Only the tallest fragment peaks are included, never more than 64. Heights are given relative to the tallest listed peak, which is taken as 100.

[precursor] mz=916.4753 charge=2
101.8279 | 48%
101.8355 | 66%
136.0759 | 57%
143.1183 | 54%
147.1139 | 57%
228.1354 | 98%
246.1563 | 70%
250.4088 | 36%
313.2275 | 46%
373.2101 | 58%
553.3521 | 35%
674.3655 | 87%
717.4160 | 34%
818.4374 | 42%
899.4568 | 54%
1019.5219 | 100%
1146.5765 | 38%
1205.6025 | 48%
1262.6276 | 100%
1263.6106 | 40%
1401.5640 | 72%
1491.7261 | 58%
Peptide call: GLGLTQGWSNTNNLQTK
Reliability: 90%
PTMs: none
Calculated mass: 1830.9224 Da
Bonds covered: 7 of 16
Protein match: Non-selective voltage-gated ion channel 1 (POR1, P04840)
Location: 68-84
Organism: Saccharomyces cerevisiae
Observed mass: 1830.936 Da
Order taken from the database: G1-G3, T5-Q6, S9-N10, T11-T16
Peaks accounted for:
a2+	143.12
y1+	147.11
b3+	228.14
y7+	818.44
y9+	1019.52
y10+	1205.60
y11+	1262.63
y13+	1491.73

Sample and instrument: Taxon: Saccharomyces cerevisiae. The sample: material: mitochondria; genotype: wild type; method: Orbitrap Exploris 480, DDA positive mode. Proteins were cut into peptides with trypsin. Fragmentation by HCD.